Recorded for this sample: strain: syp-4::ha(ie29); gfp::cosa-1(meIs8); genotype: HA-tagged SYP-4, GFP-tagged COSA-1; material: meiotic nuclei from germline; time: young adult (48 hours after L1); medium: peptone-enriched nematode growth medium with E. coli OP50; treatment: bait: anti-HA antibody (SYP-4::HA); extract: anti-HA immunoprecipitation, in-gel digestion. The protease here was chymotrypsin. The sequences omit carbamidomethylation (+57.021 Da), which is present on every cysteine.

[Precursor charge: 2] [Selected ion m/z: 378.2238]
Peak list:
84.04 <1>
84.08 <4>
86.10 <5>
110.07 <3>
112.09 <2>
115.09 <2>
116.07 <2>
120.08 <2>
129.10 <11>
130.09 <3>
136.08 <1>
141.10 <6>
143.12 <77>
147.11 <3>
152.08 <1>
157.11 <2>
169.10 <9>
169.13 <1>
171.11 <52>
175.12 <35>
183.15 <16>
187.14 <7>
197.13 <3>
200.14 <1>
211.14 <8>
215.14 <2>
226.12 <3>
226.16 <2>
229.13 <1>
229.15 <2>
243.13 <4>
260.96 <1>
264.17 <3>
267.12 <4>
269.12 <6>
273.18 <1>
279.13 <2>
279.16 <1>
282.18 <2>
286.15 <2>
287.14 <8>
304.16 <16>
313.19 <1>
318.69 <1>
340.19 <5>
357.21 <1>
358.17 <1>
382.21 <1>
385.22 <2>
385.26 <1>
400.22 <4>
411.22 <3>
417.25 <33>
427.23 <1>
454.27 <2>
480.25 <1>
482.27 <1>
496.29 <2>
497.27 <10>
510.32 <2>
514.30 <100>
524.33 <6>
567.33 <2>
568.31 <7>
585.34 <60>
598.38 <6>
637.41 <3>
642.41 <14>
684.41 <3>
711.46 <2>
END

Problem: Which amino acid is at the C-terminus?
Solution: R, that is, arginine.

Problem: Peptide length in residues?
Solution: 7 residues in total.

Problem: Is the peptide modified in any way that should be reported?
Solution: None to report.

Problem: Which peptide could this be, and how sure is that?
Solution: AVAPIER
Confidence: 90%

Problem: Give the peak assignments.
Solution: 514.30 is y4 | 143.12 is a2 | 585.34 is y5 | 171.11 is b2 | 175.12 is y1 | 417.25 is y3 | 183.15 is internal-PI-CO | 304.16 is y2 | 497.27 is y4-NH3 | 169.10 is internal-AP | 211.14 is internal-PI | 287.14 is y2-NH3 | 568.31 is y5-NH3 | 141.10 is internal-AP-CO | 86.10 is Imm-L/I | 340.19 is internal-PIE | 243.13 is internal-IE | 400.22 is y3-NH3 | 684.41 is y6 | 411.22 is internal-APIE | 282.18 is internal-API | 215.14 is internal-IE-CO | 496.29 is y4-H2O | 567.33 is y5-H2O | 112.09 is Imm-R-NH3 | 286.15 is y2-H2O | 157.11 is y1-H2O | 84.04 is Imm-E-H2O

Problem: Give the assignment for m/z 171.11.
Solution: m/z 171.11 represents b2, namely the first 2 residues (AV), charge 1+.

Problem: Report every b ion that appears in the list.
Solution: b2.